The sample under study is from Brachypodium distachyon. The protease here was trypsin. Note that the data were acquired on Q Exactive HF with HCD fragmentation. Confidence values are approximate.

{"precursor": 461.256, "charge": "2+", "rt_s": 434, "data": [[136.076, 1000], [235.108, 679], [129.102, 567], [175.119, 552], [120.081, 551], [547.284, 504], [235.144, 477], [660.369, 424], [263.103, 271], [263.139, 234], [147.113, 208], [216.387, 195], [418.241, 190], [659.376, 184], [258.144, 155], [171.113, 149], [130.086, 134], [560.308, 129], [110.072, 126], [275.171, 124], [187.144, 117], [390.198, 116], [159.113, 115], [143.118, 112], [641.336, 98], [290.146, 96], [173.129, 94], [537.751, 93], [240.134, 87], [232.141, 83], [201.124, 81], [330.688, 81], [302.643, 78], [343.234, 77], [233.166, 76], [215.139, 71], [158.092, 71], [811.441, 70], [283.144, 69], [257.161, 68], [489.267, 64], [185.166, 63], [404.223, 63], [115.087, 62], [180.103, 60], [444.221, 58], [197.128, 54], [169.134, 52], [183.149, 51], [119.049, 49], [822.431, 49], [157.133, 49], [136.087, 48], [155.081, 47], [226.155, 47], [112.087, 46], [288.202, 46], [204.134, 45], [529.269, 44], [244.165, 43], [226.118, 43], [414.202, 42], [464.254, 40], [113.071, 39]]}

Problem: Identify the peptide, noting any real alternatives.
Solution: VYVAVDQK (prob. 99%)

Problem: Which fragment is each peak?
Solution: 129.102 -> y1-H2O, 130.086 -> y1-NH3, 136.076 -> immonium Y, 147.113 -> y1, 235.144 -> a2, 257.161 -> y2-H2O, 258.144 -> y2-NH3, 263.139 -> b2, 275.171 -> y2, 390.198 -> y3, 489.267 -> y4, 560.308 -> y5, 659.376 -> y6, 822.431 -> y7

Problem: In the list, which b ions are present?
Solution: b2.